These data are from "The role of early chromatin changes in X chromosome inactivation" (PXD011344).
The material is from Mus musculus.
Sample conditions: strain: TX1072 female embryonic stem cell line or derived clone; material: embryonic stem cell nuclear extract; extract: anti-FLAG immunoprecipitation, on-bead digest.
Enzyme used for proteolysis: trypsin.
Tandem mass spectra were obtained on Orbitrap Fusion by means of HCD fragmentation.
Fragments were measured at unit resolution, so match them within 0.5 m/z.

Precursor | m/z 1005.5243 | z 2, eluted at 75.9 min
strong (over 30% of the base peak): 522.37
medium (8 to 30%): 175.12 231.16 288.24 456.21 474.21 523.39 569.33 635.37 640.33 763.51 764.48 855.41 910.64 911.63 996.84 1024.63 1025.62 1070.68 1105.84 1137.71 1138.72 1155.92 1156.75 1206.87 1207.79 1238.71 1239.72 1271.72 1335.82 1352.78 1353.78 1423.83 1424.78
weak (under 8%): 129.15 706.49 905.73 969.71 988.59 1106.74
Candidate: EASADLANTLNFGAIPHLR, probability 0.99
PTMs: none
Theoretical neutral mass: 2009.0330 Da
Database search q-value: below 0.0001
Species: Mus musculus
Observed mass: 2009.034 Da
Peak annotations:
mz,ion
175.12,y1 +R
522.37,y4 +PHL
635.37,y5 +I
706.49,y6 +A
763.51,y7 +G
910.64,y8 +F
1024.63,y9 +N
1137.71,y10 +L
1238.71,y11 +T
1352.78,y12 +N
1423.83,y13 +A
905.73,y17++
474.21,b5
1335.82,y12-NH3
456.21,b5-H2O
569.33,b6-H2O
640.33,b7-H2O
855.41,b9-H2O
288.24,y2 or b3
996.84,prec-H2O++
523.39,y4 iso1
764.48,y7 iso1
911.63,y8 iso1
1025.62,y9 iso1
1138.72,y10 iso1
1239.72,y11 iso1
1353.78,y12 iso1
1424.78,y13 iso1